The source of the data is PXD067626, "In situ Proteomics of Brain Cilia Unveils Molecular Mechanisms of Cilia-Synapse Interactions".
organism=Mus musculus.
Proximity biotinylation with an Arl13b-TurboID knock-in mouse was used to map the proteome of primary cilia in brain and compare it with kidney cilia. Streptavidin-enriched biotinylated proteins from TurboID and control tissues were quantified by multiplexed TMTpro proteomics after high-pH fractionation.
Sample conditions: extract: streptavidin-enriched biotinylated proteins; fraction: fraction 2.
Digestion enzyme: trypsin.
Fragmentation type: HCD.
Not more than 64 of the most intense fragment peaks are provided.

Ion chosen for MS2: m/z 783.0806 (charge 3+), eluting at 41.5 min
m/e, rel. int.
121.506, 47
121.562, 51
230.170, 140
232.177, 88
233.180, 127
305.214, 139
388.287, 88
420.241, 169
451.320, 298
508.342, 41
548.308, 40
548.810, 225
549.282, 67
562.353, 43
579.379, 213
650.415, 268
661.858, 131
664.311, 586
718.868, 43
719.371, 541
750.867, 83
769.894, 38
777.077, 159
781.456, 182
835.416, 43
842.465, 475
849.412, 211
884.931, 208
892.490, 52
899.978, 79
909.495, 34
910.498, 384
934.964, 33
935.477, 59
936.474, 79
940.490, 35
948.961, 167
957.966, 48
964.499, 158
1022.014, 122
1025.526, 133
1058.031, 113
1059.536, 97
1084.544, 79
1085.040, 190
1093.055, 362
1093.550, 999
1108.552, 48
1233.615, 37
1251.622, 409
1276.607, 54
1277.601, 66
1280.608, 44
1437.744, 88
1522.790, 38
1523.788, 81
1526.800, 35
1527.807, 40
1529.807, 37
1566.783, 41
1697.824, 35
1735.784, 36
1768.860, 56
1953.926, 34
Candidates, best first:
1. [+304.2071]-DEDK[+304.2071]PEDEMAQK[+304.2071]	near certain, 99%
Mods: a TMTpro tag on the N-terminus, a TMTpro tag on K4 and a TMTpro tag on K12
Molecular formula: C81[13C]21H166N18[15N]6O35S
Error: +0.2 ppm
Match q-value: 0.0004
Neutral mass: 2346.220 Da
Stretches of unproven order: P5-E6
Fragment ions:
- 451.32: y1
- 579.38: y2
- 650.42: y3
- 781.46: y4
- 910.50: y5
- 1025.53: y6
- 1251.62: y8
- 842.47: y9(2+)
- 899.98: y10(2+)
- 964.50: y11(2+)
- 420.24: b1
- 549.28: b2
- 664.31: b3
- 548.81: b4(2+)
- 661.86: b6(2+)
- 1437.74: b7
- 719.37: b7(2+)
- 1566.78: b8
- 1697.82: b9
- 849.41: b9(2+)
- 1768.86: b10
- 884.93: b10(2+)
- 948.96: b11(2+)
- 562.35: y2-NH3
- 892.49: y5-H2O
- 1233.62: y8-H2O
- 777.08: p-H2O(3+)
- 305.21: tag ion